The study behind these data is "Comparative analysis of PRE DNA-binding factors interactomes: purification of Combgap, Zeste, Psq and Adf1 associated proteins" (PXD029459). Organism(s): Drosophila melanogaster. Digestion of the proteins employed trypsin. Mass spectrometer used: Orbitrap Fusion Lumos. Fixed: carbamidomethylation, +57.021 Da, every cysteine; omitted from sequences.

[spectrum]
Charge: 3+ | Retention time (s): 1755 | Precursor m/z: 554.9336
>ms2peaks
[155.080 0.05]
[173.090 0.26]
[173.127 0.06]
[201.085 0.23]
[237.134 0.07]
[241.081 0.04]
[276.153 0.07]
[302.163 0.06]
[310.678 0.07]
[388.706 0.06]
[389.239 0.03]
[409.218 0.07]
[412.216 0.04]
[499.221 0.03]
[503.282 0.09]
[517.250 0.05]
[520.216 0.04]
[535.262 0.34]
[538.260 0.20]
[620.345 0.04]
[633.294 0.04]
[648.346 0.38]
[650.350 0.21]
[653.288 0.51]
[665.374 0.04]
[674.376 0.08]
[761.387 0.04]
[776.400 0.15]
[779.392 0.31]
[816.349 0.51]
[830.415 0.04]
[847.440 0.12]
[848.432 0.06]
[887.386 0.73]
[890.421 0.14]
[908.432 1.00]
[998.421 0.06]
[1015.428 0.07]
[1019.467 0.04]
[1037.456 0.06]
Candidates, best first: {"VHPSNLQAYDEYAR": "firm, 99%"}
Mods: none
Calculated mass: 1661.7798 Da
Share of listed intensity explained: 52%
Species: Drosophila melanogaster
Neutral mass: 1661.779 Da
Stretches of unproven order: V1-H2, P3-N5, Y12-R14
Assigned peaks:
887.386: y7
653.288: y5
816.349: y6
648.346: b6
535.262: b5
538.260: y4
776.400: b7
847.440: b8
409.218: y3
237.134: b2
998.421: y8-NH3
388.706: b7(2+)
517.250: b5-H2O
412.216: internal PSNL
620.345: a6
830.415: b8-NH3
499.221: y8-H2O(2+)
Another precursor seems to contribute: AEEEFNIEK, 2+, precursor 554.76. Ions: b2 201.085, y2 276.153, y3 389.239, y4 503.282, y5 650.350, y6 779.392, y7 908.432